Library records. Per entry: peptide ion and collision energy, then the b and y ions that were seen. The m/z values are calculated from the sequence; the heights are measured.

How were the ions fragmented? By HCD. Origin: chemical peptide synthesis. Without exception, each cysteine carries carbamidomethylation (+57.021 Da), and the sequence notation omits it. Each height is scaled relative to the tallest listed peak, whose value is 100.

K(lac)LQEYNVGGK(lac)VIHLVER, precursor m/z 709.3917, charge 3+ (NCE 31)
175.119	65	y1
286.158	16	b4(2+)
304.162	32	y2
314.207	79	b2
327.190	12	y5(2+)
383.732	10	y6(2+)
403.230	49	y3
424.711	4	b6(2+)
442.266	45	b3
516.314	68	y4
533.324	9	y8(2+)
561.835	8	y9(2+)
571.309	21	b4
590.346	55	y10(2+)
631.325	2	b10(2+)
639.880	28	y11(2+)
653.373	79	y5
696.902	46	y12(2+)
734.372	3	b5
766.457	63	y6
778.433	53	y13(2+)
805.930	4	b13(2+)
842.954	27	y14(2+)
848.415	10	b6
865.525	54	y7
906.984	59	y15(2+)
947.483	14	b7
963.526	10	y16(2+)
1061.526	2	b9
1065.641	12	y8
1122.663	25	y9
1179.684	100	y10
1261.642	3	b10
1278.753	18	y11
1360.711	1	b11
1392.796	8	y12
1555.859	3	y13

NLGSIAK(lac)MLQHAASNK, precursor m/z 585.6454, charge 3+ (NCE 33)
147.113	27	y1
228.134	97	b2
261.156	25	y2
285.156	19	b3
348.188	34	y3
419.225	30	y4
490.262	39	y5
500.256	12	y9(2+)
600.314	45	y10(2+)
627.321	77	y6
635.832	90	y11(2+)
692.374	28	y12(2+)
735.890	17	y13(2+)
755.379	35	y7
764.401	95	y14(2+)
868.464	62	y8
999.504	100	y9
1199.620	52	y10
1270.657	37	y11

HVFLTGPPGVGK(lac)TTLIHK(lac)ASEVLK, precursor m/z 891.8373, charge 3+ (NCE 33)
147.113	42	y1
237.135	100	b2
260.197	20	y2
359.265	9	y3
384.203	33	b3
425.235	6	b8(2+)
492.280	7	y8(2+)
497.287	15	b4
575.340	11	y5
598.335	14	b5
631.848	9	b12(2+)
646.377	21	y6
655.356	23	b6
789.438	5	b15(2+)
846.493	26	y7
906.483	11	b9
961.552	19	y17(2+)
983.552	39	y8
1005.552	10	b10
1010.078	61	y18(2+)
1038.589	16	y19(2+)
1089.112	9	y20(2+)
1096.636	20	y9
1209.720	8	y10
1219.189	13	y22(2+)
1262.689	6	b12
1310.768	14	y11
1411.816	19	y12
1668.953	24	y14
1922.096	11	y17

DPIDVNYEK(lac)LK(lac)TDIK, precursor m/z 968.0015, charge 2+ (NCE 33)
147.113	15	y1
213.087	48	b2
260.197	23	y2
326.171	61	b3
375.224	11	y3
441.198	100	b4
476.271	33	y4
540.266	31	b5
654.309	10	b6
676.388	39	y5
789.472	26	y6
817.373	5	b7
946.415	4	b8
989.588	27	y7
1118.630	22	y8
1146.531	4	b9
1259.615	3	b10
1281.694	26	y9
1395.737	46	y10
1494.805	18	y11
1609.832	27	y12

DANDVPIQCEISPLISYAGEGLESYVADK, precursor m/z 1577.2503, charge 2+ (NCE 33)
147.113	11	y1
187.071	22	b2
262.140	19	y2
301.114	26	b3
333.177	36	y3
416.141	100	b4
432.245	31	y4
515.210	32	b5
595.309	19	y5
612.262	10	b6
682.341	33	y6
725.346	7	b7
811.383	33	y7
853.405	4	b8
924.467	9	y8
981.489	44	y9
1110.531	9	y10
1142.478	4	b10
1167.553	48	y11
1238.590	22	y12
1401.653	17	y13
1488.685	57	y14
1601.769	13	y15
1811.906	22	y17
1898.938	13	y18

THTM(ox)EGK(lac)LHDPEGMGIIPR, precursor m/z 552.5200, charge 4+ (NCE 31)
175.119	100	y1
193.132	4	y3(2+)
239.114	40	b2
249.674	4	y4(2+)
272.172	28	y2
340.162	17	b3
343.705	3	y6(2+)
385.256	54	y3
436.737	4	y8(2+)
487.197	2	b4
488.886	6	b12(3+)
498.340	19	y4
555.361	39	y5
619.777	14	b10(2+)
668.304	2	b11(2+)
673.261	1	b6
761.336	23	b13(2+)
855.367	10	b15(2+)
1521.664	3	b13

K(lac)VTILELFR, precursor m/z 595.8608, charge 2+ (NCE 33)
175.119	10	y1
300.192	12	b2
314.207	1	b5(2+)
322.187	4	y2
339.203	1	y5(2+)
401.239	12	b3
435.271	7	b7(2+)
435.271	7	y3
564.314	8	y4
677.398	22	y5
790.482	16	y6
891.530	100	y7
990.598	14	y8

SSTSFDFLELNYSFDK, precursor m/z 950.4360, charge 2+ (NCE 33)
147.113	93	y1
175.071	15	b2
262.140	91	y2
409.208	13	y3
496.240	21	y4
659.304	14	y5
773.346	20	y6
812.880	100	y13(2+)
885.399	30	b8
886.430	52	y7
1014.441	48	b9
1015.473	30	y8
1128.557	7	y9
1390.652	8	y11
1624.753	20	y13

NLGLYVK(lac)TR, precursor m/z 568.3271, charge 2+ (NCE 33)
175.119	69	y1
228.134	100	b2
276.167	11	y2
285.156	44	b3
369.711	2	y5(2+)
398.240	5	b4
476.283	32	y3
575.351	37	y4
660.372	2	b6
738.414	62	y5
908.520	60	y7

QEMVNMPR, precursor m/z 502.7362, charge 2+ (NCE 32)
175.119	53	y1
258.108	12	b2
272.172	31	y2
389.149	4	b3
403.212	19	y3
488.217	1	b4
517.255	100	y4
616.324	29	y5
747.364	54	y6
876.407	5	y7

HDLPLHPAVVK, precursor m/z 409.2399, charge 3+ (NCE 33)
147.113	63	y1
173.128	23	y3(2+)
246.181	41	y2
253.093	83	b2
257.173	22	y5(2+)
325.703	11	y6(2+)
345.250	17	y3
357.190	78	b6(2+)
366.177	95	b3
405.716	21	b7(2+)
416.287	24	y4
430.771	7	y8(2+)
441.235	69	b8(2+)
463.230	38	b4
490.769	11	b9(2+)
513.340	71	y5
576.314	100	b5
650.398	8	y6
713.373	32	b6
763.482	3	y7
860.535	6	y8

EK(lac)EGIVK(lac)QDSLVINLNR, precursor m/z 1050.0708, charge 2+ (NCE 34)
175.119	29	y1
289.162	12	y2
330.166	31	b2
402.246	9	y3
459.209	11	b3
516.230	13	b4
516.289	48	y4
629.314	12	b5
629.373	38	y5
728.383	4	b6
728.441	27	y6
841.525	10	y7
928.557	50	y8
1043.584	40	y9
1171.643	72	y10
1371.759	100	y11
1470.828	77	y12
1583.911	5	y13
1640.933	26	y14
1769.976	11	y15